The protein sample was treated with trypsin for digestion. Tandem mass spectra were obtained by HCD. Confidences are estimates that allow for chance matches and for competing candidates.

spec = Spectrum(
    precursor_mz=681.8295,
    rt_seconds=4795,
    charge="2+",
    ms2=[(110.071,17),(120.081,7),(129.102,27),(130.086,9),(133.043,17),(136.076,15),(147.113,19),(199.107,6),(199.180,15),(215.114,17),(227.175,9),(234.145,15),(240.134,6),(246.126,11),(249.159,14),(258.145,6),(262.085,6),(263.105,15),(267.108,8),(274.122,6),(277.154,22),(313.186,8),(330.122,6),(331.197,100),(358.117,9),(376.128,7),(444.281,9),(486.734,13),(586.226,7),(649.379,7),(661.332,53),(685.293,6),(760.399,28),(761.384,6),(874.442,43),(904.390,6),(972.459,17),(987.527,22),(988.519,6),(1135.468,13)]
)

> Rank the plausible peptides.
GGTC(+57.02)LNVGC(+57.02)IPSK
Match probability: 99%
Other contenders: none found

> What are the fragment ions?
[(129.10, "y1-H2O"), (130.09, "y1-NH3"), (133.04, "imm C(cam)"), (147.11, "y1"), (234.15, "y2"), (246.13, "int C(+57.02)L-CO"), (262.09, "int TC(+57.02)"), (274.12, "int C(+57.02)L"), (313.19, "y3-H2O"), (331.20, "y3"), (358.12, "b4-H2O"), (376.13, "b4"), (444.28, "y4"), (586.23, "b6-NH3"), (661.33, "y6"), (685.29, "b7-NH3"), (760.40, "y7"), (874.44, "y8"), (987.53, "y9")]

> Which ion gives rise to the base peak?
Assignment for m/z 331.197: y3, i.e. the last 3 residues (PSK), charge 1+.

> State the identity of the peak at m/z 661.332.
The peak at m/z 661.332 is the ion y6, which here means the last 6 residues (GCIPSK), charge 1+.

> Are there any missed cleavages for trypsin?
None present.

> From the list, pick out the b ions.
b4.